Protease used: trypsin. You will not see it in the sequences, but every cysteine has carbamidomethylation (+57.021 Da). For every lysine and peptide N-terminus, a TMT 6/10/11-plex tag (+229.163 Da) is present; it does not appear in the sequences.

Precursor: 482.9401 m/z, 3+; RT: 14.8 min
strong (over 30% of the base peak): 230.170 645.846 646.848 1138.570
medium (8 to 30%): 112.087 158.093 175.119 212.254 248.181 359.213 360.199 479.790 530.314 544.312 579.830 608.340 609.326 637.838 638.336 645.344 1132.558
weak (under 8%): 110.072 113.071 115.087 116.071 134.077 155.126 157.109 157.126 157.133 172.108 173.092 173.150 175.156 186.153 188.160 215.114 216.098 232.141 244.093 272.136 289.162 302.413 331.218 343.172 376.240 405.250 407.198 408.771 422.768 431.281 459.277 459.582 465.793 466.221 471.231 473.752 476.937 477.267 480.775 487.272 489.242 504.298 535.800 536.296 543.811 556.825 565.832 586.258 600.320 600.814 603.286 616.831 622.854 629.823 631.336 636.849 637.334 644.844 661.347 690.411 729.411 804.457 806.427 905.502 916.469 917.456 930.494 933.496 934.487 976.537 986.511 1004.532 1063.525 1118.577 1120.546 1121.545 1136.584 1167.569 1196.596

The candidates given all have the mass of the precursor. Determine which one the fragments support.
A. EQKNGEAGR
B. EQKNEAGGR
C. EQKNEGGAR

The answer is B. Matches among the b and y ions: 11 for A, 15 for B and 11 for C.

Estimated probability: 99%
Labelled peaks: 112.087 imm(R-NH3), 157.109 y_1-H2O, 158.093 y_1-NH3, 175.119 y_1, 215.114 y_2-NH3, 230.170 tag ion, 232.141 y_2, 272.136 y_3-NH3, 289.162 y_3, 331.218 a_1, 343.172 y_4-NH3, 359.213 b_1, 360.199 y_4, 422.768 b_3²⁺, 459.277 a_2, 471.231 y_5-H2O, 476.937 p-H2O³⁺, 477.267 p-NH3³⁺, 479.790 b_4²⁺, 480.775 y_7²⁺, 487.272 b_2, 489.242 y_5, 535.800 b_5-NH3²⁺, 536.296 y_8-NH3²⁺, 544.312 b_5²⁺, 579.830 b_6²⁺, 586.258 y_6-NH3, 603.286 y_6, 608.340 b_7²⁺, 636.849 b_8²⁺, 729.411 int. QKNE